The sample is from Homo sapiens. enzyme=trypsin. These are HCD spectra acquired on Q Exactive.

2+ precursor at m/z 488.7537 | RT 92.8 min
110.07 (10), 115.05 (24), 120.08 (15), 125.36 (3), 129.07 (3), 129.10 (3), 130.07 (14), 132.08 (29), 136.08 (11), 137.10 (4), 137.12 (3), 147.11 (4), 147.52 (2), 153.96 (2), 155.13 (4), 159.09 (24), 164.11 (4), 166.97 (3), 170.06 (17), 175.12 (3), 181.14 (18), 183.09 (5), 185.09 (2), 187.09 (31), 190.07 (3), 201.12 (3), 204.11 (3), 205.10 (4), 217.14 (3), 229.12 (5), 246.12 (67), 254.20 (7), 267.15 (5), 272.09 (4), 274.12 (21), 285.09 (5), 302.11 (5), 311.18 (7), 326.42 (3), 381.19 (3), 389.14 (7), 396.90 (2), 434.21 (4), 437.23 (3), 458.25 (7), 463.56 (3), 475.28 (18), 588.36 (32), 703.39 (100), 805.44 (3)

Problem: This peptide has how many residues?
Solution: Length: 7 residues.

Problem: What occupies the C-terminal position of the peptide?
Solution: R, that is, arginine.

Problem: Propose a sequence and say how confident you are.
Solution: SWDIFFR(+6)
Est. probability: 0.95

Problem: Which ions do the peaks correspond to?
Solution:
m/z 120.08: imm(F)
m/z 159.09: imm(W)
m/z 164.11: y1-NH3
m/z 181.14: y1
m/z 201.12: internal DI-CO
m/z 229.12: internal DI
m/z 246.12: a2
m/z 274.12: b2
m/z 302.11: internal WD
m/z 311.18: y2-NH3
m/z 389.14: b3
m/z 458.25: y3-NH3
m/z 475.28: y3
m/z 588.36: y4
m/z 703.39: y5

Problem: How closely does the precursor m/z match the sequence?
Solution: By calculation the m/z is 488.7528, which means an error of +1.9 ppm.

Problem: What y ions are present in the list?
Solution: y1, y3, y4 and y5.

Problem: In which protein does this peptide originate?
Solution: 2-oxoglutarate dehydrogenase complex component E1 (OGDH, Q02218), residues 75 to 81.

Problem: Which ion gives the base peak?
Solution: m/z 703.39 is labelled y5, which refers to the last 5 residues (DIFFR), charge 1+.